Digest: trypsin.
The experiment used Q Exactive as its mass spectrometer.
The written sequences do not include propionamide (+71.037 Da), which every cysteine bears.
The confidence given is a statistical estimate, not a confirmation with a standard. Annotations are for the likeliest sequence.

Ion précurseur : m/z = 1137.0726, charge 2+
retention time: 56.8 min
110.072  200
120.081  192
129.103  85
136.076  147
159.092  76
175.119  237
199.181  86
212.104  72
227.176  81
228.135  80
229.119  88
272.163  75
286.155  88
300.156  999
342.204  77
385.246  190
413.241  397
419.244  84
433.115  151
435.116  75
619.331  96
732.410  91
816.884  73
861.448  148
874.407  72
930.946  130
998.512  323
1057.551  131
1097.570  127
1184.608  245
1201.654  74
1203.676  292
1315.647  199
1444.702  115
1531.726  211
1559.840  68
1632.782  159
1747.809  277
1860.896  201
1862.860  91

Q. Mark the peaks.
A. y1 +R = 175.12, y3 +ML = 419.24, y5 +AE = 619.33, y6 +L = 732.41, y7 +E = 861.45, y8 +H = 998.51, y9 +V = 1097.57, y10 +S = 1184.61, y11 +M = 1315.65, y12 +E = 1444.70, y13 +S = 1531.73, y14 +T = 1632.78, y14++ = 816.88, y15 +D = 1747.81, y15++ = 874.41, y16 +I = 1860.90, y16++ = 930.95, b3 +ADL = 300.16, b4 +I = 413.24, a3 = 272.16, a4 = 385.25, internal LI-CO = 199.18, internal LI = 227.18, internal DL = 229.12, internal DLI = 342.20, imm. H = 110.07

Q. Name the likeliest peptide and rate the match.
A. ADLIIDTSEMSVHELAEMLR
Reliability: fairly confident

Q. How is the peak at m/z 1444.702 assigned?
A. m/z: 1444.702 | Ion: y12 | Description: the last 12 residues (EMSVHELAEMLR), charge 1+

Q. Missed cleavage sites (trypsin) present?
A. No site was missed.

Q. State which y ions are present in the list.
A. y1, y3, y5, y6, y7, y8, y9, y10, y11, y12, y13, y14, y15 and y16.

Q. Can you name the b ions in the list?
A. b3 and b4.